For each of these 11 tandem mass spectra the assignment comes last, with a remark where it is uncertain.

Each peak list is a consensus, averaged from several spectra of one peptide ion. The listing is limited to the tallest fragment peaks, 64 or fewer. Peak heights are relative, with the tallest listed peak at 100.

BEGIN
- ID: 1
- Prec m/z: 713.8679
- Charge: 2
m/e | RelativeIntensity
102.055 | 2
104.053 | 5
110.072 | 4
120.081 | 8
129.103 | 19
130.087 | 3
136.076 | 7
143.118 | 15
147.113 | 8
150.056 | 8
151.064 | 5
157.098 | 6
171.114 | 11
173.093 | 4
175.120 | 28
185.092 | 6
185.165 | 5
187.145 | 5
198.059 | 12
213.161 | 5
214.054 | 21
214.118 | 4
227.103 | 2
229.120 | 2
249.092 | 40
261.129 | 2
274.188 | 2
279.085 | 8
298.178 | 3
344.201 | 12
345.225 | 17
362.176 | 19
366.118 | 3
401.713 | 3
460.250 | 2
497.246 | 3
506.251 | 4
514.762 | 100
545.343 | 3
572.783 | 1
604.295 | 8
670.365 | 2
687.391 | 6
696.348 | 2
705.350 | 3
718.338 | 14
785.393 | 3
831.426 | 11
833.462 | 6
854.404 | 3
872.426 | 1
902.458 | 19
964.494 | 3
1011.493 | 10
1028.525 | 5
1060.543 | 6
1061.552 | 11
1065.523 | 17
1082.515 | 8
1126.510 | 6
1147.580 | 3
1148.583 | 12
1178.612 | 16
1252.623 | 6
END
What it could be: {"GILDPEDARDAVR": "high"}
Chemical formula: C59H99N19O22
Monoisotopic mass: 1425.7212 Da
Intensity explained: 41%
Species: Escherichia coli
Peak assignments: 102.055 imm. E, 143.118 a(2), 171.114 b(2), 175.120 y(1), 227.103 PE internal, 229.120 LD internal, 274.188 y(2), 344.201 y(6)^2, 345.225 y(3), 401.713 y(7)^2, 460.250 y(4), 506.251 y(9)-17^2, 514.762 y(9)^2, 670.365 y(6)-17, 687.391 y(6), 785.393 y(7)-17, 1011.493 y(9)-17, 1028.525 y(9), 1082.515 b(10), 1126.510 y(10)-17, 1252.623 b(12)

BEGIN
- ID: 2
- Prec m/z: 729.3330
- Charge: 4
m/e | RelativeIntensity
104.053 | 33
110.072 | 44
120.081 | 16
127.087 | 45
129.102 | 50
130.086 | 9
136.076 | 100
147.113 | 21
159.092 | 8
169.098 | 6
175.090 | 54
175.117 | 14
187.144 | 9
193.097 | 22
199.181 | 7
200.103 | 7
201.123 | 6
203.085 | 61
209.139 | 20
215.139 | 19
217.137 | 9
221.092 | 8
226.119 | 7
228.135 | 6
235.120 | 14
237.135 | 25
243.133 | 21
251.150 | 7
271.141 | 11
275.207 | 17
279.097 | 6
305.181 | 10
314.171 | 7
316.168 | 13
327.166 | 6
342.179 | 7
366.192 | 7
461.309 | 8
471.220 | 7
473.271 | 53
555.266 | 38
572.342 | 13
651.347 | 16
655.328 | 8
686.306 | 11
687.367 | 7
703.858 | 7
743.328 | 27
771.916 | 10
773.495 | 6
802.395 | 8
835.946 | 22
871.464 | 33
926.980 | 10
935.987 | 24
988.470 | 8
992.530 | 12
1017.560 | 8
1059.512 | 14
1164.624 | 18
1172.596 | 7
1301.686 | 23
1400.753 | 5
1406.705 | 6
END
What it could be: {"HVFNGMGYDGDN(deam)ISPHLAWDDVPAGTK": "high"}
Chemical formula: C129H184N34O42S
Monoisotopic mass: 2913.3028 Da
Intensity explained: 56%
Species: Escherichia coli
Peak assignments: 104.053 imm. M, 110.072 imm. H, 120.081 imm. F, 129.102 y(1)-18, 130.086 y(1)-17, 136.076 imm. Y, 147.113 y(1), 159.092 imm. W, 169.098 PA internal, 193.097 GY-28 internal, 201.123 IS internal, 209.139 a(2), 221.092 GY internal, 226.119 PAG internal, 228.135 y(5)-18^2, 235.120 PH internal, 237.135 b(2), 251.150 HL internal, 279.097 YD internal, 305.181 y(3), 327.166 PAGT internal, 366.192 b(3)-18, 473.271 y(5), 555.266 b(5), 572.342 y(6), 655.328 y(12)^2, 686.306 b(6), 687.367 y(7), 703.858 y(13)^2, 743.328 b(7), 802.395 y(8), 988.470 y(9), 1059.512 y(10), 1172.596 y(11), 1406.705 y(13)

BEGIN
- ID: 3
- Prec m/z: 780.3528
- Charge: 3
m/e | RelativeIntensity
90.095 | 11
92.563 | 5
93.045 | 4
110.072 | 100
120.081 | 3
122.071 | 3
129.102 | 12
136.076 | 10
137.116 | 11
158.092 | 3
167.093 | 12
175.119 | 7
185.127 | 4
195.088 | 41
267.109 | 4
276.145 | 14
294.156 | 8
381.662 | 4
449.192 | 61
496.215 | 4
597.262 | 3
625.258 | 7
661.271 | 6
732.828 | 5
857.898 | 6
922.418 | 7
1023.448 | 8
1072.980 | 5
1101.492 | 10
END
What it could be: {"HGVSDEHIVMRVTGC(cam)PN(deam)GC(cam)GR": "high"}
Chemical formula: C93H151N33O32S3
Monoisotopic mass: 2338.0365 Da
Intensity explained: 83%
Species: Escherichia coli
Peak assignments: 110.072 imm. H, 158.092 y(1)-17, 167.093 a(2), 175.119 y(1), 195.088 b(2), 267.109 EH internal, 276.145 b(3)-18, 294.156 b(3), 381.662 b(7)^2, 449.192 y(4), 496.215 b(5), 597.262 a(6), 625.258 b(6), 661.271 y(6), 732.828 y(13)^2, 857.898 y(15)^2, 922.418 y(16)^2, 1023.448 y(18)^2, 1072.980 y(19)^2, 1101.492 y(20)^2

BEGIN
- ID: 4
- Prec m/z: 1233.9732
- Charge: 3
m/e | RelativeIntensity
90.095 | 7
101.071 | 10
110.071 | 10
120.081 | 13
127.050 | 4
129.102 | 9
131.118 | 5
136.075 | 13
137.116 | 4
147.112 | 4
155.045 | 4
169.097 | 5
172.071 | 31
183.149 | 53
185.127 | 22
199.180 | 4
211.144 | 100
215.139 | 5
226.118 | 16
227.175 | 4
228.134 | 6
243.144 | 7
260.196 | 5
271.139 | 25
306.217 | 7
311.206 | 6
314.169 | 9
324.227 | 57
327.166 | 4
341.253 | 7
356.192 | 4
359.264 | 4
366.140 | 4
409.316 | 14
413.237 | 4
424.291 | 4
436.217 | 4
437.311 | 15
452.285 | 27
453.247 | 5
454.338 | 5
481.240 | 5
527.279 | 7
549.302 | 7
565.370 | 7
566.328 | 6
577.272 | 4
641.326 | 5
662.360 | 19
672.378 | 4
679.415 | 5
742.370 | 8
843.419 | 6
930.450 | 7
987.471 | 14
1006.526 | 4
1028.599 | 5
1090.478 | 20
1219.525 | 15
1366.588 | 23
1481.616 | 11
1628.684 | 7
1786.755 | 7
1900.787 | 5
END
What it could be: {"GNVIN(deam)LSLGFSHPVDHQLPAGITAECPTQTEIVLK": "low"}
Peak assignments: 101.071 imm. Q, 110.071 imm. H, 120.081 imm. F, 129.102 y(1)-18, 147.112 y(1), 155.045 b(2)-17, 172.071 b(2), 243.144 a(3), 260.196 y(2), 271.139 b(3), 341.253 y(3)-18, 359.264 y(3), 454.338 y(4)-18, 481.240 b(5)-18, 1028.599 y(9)

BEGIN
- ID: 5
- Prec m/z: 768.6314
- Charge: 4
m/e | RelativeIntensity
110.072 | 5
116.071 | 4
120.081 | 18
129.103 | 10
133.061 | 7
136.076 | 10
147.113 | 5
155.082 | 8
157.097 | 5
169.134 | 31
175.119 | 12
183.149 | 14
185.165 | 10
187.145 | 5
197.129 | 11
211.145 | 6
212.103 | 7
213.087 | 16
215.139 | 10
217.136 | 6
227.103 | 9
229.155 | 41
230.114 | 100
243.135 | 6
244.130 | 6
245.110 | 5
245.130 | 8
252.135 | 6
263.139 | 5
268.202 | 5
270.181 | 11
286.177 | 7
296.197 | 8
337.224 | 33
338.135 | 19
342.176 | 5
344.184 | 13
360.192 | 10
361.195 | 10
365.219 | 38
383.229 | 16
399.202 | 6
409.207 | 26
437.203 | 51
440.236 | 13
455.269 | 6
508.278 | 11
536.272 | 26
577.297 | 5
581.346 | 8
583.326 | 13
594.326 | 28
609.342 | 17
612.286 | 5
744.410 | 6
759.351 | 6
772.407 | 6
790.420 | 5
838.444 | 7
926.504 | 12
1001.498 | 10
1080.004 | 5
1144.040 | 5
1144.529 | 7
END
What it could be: {"GVIVAMTLEEAEAAVRDMLAGNAFGDAGHR": "low"}
Peak assignments: 110.072 imm. H, 120.081 imm. F, 129.103 a(2), 157.097 b(2), 175.119 y(1), 270.181 b(3), 440.236 y(4), 612.286 y(6), 759.351 y(7), 1144.040 y(22)^2, 1144.529 y(22)^2+i

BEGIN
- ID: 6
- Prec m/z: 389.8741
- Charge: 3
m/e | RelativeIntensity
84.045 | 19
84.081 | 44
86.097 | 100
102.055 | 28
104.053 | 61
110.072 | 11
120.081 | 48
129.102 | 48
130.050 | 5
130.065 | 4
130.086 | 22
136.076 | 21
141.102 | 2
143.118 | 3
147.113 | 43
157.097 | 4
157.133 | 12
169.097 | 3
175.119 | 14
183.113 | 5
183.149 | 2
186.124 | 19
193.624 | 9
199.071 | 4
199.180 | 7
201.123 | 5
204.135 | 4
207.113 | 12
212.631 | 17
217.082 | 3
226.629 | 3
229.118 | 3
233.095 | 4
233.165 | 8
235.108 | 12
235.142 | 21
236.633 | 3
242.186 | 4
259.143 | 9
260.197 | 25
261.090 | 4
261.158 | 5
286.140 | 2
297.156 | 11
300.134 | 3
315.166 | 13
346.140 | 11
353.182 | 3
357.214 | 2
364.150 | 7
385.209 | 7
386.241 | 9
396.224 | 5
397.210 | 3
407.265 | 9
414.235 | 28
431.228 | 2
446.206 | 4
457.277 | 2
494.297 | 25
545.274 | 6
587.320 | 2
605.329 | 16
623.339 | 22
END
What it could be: {"GKEVMESFIK": "high"}
Chemical formula: C52H86N12O16S
Monoisotopic mass: 1166.6005 Da
Intensity explained: 80%
Species: Escherichia coli
Peak assignments: 84.045 imm. E-18, 84.081 imm. K-17, 86.097 imm. L/I, 102.055 imm. E, 104.053 imm. M, 120.081 imm. F, 129.102 y(1)-18, 130.086 y(1)-17, 147.113 y(1), 169.097 b(2)-17, 186.124 b(2), 199.071 ES-18 internal, 201.123 EV-28 internal, 204.135 y(3)^2, 207.113 SF-28 internal, 217.082 ES internal, 229.118 EV internal, 233.095 ME-28 internal, 233.165 FI-28 internal, 235.108 SF internal, 242.186 y(2)-18, 260.197 y(2), 261.090 ME internal, 261.158 FI internal, 297.156 b(3)-18, 315.166 b(3), 346.140 ESF-18 internal, 357.214 KEV internal, 364.150 ESF internal, 386.241 a(4), 396.224 b(4)-18, 397.210 b(4)-17, 407.265 y(3), 414.235 b(4), 494.297 y(4), 545.274 b(5), 605.329 y(5)-18, 623.339 y(5)

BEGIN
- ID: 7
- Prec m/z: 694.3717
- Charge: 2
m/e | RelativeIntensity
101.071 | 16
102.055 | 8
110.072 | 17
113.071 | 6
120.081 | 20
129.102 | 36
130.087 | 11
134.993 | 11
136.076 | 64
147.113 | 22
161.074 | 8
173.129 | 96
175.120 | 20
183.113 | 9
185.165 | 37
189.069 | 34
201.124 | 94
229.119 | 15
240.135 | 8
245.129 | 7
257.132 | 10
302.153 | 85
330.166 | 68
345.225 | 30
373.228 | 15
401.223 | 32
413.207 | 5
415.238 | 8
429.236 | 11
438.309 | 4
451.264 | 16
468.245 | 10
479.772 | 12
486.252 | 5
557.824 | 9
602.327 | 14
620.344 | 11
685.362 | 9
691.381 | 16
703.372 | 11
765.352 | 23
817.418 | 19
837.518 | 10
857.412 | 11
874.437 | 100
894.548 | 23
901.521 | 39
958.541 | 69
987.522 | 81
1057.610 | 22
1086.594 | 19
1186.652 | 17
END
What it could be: {"GMLVLGNTAADGIR": "high"}
Chemical formula: C58H102N18O19S
Monoisotopic mass: 1386.7289 Da
Intensity explained: 35%
Peak assignments: 161.074 a(2), 175.120 y(1), 189.069 b(2), 302.153 b(3), 345.225 y(3), 373.228 a(4), 401.223 b(4), 602.327 y(6), 703.372 y(7), 817.418 y(8), 857.412 y(9)-17, 874.437 y(9), 987.522 y(10), 1086.594 y(11)

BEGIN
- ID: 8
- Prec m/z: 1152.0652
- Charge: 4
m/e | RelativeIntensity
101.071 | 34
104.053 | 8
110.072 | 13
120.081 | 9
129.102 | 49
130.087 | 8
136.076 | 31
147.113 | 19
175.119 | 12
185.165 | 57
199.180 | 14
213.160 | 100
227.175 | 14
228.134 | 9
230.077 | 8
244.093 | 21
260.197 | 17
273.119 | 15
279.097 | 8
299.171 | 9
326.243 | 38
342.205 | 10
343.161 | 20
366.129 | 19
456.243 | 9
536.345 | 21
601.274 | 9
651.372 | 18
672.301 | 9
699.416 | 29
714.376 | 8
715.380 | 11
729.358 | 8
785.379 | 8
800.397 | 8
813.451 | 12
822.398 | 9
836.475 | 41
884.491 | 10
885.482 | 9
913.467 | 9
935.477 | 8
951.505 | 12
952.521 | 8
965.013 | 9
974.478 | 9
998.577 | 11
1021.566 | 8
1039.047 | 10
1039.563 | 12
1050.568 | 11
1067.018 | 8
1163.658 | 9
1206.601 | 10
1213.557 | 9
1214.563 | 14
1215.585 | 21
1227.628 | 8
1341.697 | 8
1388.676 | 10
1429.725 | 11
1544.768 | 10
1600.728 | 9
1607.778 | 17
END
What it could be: {"GSQMQDLTQPQHIN(deam)TMLYEAELFATLVDEHLVDHPGLAVSR": "fairly high"}
Chemical formula: C201H314N54O66S2
Monoisotopic mass: 4604.2316 Da
Intensity explained: 26%
Species: Escherichia coli
Peak assignments: 101.071 imm. Q, 104.053 imm. M, 110.072 imm. H, 120.081 imm. F, 136.076 imm. Y, 175.119 y(1), 273.119 b(3), 699.416 y(7), 715.380 y(13)^2, 836.475 y(8), 951.505 y(9), 952.521 y(9)+i, 965.013 y(18)^2, 1050.568 y(10), 1163.658 y(11), 1544.768 y(14)

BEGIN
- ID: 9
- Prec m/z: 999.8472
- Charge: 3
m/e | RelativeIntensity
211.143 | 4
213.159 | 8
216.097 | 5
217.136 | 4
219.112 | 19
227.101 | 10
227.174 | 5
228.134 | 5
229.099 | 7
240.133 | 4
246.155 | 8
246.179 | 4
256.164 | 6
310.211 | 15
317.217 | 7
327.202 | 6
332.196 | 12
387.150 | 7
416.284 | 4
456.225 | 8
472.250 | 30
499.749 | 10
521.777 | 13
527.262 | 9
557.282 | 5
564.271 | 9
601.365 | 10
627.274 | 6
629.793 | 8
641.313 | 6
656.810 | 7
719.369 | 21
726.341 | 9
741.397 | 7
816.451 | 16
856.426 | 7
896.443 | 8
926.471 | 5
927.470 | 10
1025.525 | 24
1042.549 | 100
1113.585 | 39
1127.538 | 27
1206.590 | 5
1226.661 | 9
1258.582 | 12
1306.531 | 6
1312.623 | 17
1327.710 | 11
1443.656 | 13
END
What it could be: {"GQPMLN(deam)TAIDAAEMILTLAPETNGQVAVK": "fairly high"}
Chemical formula: C129H217N33O44S2
Monoisotopic mass: 2996.5199 Da
Intensity explained: 48%
Species: Escherichia coli
Peak assignments: 216.097 TN internal, 227.101 PE internal, 227.174 IL internal, 228.134 QV internal, 229.099 PM internal, 246.179 y(2), 317.217 y(3), 387.150 DAAE internal, 416.284 y(4), 521.777 y(10)^2, 527.262 b(5), 601.365 y(6), 627.274 PETNGQ internal, 816.451 y(8), 1025.525 y(10)-17, 1042.549 y(10), 1113.585 y(11), 1226.661 y(12), 1327.710 y(13)

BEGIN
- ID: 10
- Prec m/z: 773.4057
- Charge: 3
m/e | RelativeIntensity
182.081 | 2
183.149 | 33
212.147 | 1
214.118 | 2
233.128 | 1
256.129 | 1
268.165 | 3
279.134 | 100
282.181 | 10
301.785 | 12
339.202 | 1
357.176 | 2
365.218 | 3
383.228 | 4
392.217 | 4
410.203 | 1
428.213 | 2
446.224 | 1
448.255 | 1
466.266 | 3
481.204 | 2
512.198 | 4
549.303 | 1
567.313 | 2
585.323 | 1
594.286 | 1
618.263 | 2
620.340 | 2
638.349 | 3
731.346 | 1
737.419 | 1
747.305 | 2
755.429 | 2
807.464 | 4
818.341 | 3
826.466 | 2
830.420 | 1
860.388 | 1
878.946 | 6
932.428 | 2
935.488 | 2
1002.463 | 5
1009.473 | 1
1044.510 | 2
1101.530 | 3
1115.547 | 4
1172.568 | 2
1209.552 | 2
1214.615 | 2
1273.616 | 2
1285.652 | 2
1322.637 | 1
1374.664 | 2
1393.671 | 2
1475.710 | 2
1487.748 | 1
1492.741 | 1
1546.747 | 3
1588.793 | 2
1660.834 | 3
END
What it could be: {"GIPIATTTAVALAEHHDLDLPY": "high"}
Chemical formula: C105H164N26O33
Monoisotopic mass: 2317.1954 Da
Intensity explained: 50%
Species: Escherichia coli
Peak assignments: 182.081 y(1), 268.165 b(3), 279.134 y(2), 282.181 PIA internal, 383.228 PIAT internal, 392.217 y(3), 481.204 HDLD internal, 585.323 PIATTT internal, 737.419 b(8)-18, 755.429 b(8), 826.466 b(9), 1009.473 y(8), 1209.552 y(10), 1322.637 y(11), 1393.671 y(12), 1492.741 y(13)

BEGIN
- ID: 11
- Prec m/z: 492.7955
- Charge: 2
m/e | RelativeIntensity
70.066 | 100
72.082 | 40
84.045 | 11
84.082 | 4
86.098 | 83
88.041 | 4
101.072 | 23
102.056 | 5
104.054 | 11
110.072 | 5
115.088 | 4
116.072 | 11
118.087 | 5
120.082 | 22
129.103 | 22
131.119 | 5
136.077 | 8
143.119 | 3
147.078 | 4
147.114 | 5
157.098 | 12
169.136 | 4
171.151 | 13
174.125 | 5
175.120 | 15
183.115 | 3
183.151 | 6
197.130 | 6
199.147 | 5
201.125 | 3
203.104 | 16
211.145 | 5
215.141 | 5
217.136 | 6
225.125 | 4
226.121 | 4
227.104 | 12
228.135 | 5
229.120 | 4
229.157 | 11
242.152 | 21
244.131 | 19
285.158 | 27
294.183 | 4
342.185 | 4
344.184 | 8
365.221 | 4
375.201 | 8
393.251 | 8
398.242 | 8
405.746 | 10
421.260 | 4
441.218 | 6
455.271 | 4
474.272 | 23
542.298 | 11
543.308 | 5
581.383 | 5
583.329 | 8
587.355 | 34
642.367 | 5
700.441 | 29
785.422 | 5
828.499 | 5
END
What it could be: {"GVAGLIN(deam)AIR": "high"}
Chemical formula: C43H77N13O13
Monoisotopic mass: 983.5764 Da
Intensity explained: 42%
Species: Escherichia coli
Peak assignments: 72.082 imm. V, 86.098 imm. L/I, 129.103 a(2), 157.098 b(2), 175.120 y(1), 228.135 b(3), 242.152 AGL internal, 285.158 b(4), 294.183 y(5)^2, 398.242 b(5), 474.272 y(4), 587.355 y(5), 700.441 y(6), 828.499 y(8)

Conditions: Sample origin: Escherichia coli. Ion dissociation was performed by HCD.